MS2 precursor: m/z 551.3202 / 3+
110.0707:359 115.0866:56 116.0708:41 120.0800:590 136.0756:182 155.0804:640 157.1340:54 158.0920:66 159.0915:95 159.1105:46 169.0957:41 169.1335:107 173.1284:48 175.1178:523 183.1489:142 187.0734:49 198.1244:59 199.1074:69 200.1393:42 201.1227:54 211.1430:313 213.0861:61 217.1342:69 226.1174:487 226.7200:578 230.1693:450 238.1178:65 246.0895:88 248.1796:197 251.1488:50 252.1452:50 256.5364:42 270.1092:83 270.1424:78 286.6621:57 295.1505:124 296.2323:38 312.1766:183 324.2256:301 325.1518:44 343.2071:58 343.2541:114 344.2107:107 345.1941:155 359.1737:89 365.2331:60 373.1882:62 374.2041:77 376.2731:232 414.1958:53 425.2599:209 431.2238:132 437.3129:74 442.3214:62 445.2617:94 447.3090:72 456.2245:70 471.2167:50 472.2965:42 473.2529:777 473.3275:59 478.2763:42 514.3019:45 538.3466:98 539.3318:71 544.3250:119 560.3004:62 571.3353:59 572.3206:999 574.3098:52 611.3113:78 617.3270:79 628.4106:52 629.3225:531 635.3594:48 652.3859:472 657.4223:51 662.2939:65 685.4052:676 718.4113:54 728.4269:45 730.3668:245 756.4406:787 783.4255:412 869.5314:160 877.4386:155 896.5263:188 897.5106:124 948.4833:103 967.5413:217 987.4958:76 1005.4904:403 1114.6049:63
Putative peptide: [TMT6plex]-NEVIALMNLLHR (secure)
Modified residues: a TMT 6/10/11-plex tag on the N-terminus
Chemical formula: C70[13C]4H127N20[15N]O19S
Theoretical neutral mass: 1650.9442 Da
Mass error: -3.3 ppm
Matched intensity: 46%
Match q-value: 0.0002
Observed mass: 1650.939 Da
Stretches of unproven order: none
What each peak is: 110.0707 -> immonium H | 158.0920 -> y1-NH3 | 175.1178 -> y1 | 230.1693 -> whole tag | 246.0895 -> internal-MN | 251.1488 -> internal-LH | 295.1505 -> y2-NH3 | 312.1766 -> y2 | 344.2107 -> b1 | 359.1737 -> internal-LMN | 425.2599 -> y3 | 445.2617 -> a2 | 456.2245 -> b2-NH3 | 473.2529 -> b2 | 478.2763 -> internal-NLLH | 538.3466 -> y4 | 544.3250 -> a3 | 572.3206 -> b3 | 635.3594 -> y5-NH3 | 652.3859 -> y5 | 685.4052 -> b4 | 756.4406 -> b5 | 783.4255 -> y6 | 869.5314 -> b6 | 967.5413 -> y8 | 1114.6049 -> b8

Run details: organism=Arabidopsis thaliana. The proteins underwent trypsin digestion. For these measurements the instrument was Q Exactive and fragmentation was done by HCD.